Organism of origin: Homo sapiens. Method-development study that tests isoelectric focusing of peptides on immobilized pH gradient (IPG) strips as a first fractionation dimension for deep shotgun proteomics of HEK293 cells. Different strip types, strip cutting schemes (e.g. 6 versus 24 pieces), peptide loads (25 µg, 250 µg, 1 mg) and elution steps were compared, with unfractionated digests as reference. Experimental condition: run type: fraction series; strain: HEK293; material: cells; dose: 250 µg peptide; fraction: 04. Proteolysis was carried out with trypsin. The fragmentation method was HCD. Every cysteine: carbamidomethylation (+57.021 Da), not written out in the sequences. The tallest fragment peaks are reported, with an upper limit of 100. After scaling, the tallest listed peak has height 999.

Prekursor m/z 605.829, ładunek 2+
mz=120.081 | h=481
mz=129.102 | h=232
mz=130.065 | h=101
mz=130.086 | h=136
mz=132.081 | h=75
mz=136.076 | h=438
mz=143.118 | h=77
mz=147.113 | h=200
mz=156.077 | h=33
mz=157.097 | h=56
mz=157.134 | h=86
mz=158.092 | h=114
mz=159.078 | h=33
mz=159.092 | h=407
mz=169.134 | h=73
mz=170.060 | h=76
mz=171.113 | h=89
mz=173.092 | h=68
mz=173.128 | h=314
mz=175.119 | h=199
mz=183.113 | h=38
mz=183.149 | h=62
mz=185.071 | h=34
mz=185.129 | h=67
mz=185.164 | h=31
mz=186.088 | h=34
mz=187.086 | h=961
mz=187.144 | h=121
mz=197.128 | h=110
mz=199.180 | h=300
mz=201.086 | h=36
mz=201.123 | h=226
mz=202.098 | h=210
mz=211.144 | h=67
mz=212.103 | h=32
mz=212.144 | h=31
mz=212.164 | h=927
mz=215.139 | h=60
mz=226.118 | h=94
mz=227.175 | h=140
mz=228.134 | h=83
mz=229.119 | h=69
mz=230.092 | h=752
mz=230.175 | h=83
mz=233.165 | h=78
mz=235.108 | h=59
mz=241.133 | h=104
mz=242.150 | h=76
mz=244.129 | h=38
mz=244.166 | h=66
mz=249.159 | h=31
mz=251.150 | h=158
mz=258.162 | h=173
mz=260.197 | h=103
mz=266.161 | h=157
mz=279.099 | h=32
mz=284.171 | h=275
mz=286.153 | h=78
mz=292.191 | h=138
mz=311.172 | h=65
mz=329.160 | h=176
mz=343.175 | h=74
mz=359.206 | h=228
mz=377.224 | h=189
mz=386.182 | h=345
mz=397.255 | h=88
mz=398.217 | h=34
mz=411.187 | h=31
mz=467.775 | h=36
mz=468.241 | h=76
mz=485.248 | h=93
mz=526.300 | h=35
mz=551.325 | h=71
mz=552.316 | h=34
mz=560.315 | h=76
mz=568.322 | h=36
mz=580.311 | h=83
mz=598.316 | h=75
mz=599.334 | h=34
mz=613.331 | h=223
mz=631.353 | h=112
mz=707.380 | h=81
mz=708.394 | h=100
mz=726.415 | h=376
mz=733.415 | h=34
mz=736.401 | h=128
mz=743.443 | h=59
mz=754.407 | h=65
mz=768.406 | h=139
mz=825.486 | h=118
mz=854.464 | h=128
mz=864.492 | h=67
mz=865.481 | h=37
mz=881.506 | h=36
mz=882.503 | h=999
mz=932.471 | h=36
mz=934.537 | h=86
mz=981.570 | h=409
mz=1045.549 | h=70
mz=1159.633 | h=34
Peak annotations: 129.10 is y1-H2O+, 130.09 is y1-NH3+, 147.11 is y1+, 159.09 is Imm-W, 202.10 is a1+, 230.09 is b1+, 266.16 is y2-H2O+, 284.17 is y2+, 329.16 is b2+, 386.18 is b3+, 397.26 is y3+, 485.25 is b4+, 526.30 is y4+, 613.33 is y5+, 708.39 is y6-H2O+, 726.42 is y6+, 825.49 is y7+, 864.49 is y8-H2O+, 865.48 is y8-NH3+, 882.50 is y8+, 981.57 is y9+
Match: [+43.0058]-WVGVLSELHK (confidence 99%)
Mods: carbamylation on the N-terminus | Elemental formula: C56H87N15O15 | Intensity explained: 37% | Cleavages seen: 9 of 9 | From protein: Serine/threonine-protein kinase MRCK alpha (CDC42BPA, Q5VT25) | Position in protein: 1192-1201 | Taxon: Homo sapiens